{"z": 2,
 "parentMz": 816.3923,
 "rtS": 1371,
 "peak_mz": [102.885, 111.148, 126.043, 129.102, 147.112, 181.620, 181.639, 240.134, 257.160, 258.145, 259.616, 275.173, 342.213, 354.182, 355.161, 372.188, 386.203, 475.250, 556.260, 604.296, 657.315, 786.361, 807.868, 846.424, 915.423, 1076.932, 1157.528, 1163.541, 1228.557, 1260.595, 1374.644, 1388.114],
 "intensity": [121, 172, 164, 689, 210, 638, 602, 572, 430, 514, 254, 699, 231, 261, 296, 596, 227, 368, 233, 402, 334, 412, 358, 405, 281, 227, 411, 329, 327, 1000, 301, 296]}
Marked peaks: 1260.595 y11, 275.173 y2, 129.102 y1-H2O, 372.188 b3, 240.134 b2-H2O, 258.145 b2, 257.160 y2-H2O, 786.361 b7, 1157.528 b10, 846.424 y7, 604.296 y5, 475.250 y4, 807.868 p-NH3 2+, 657.315 b6, 1163.541 y10, 1228.557 b11, 1374.644 y12, 355.161 b3-NH3, 915.423 b8, 354.182 b3-H2O, 386.203 y3-H2O, 147.112 y1
Likeliest peptide: KENPSTEEIEAEQK [99%]
Formula: C67H110N18O29; Precursor mass error: +0.9 ppm; Cleavages seen: 11 of 13; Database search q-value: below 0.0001; Residues the ladder does not order: K1-E2, S5-T6

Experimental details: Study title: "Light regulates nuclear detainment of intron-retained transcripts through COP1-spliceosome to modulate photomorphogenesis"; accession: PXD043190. The sample was sourced from Arabidopsis thaliana. Sample details: genotype: DCS1 overexpression (YFP tag); treatment: immunoprecipitation bait DCS1 (YFP tag). Cleavage enzyme: trypsin. Instrument: Orbitrap Fusion; fragmentation: HCD.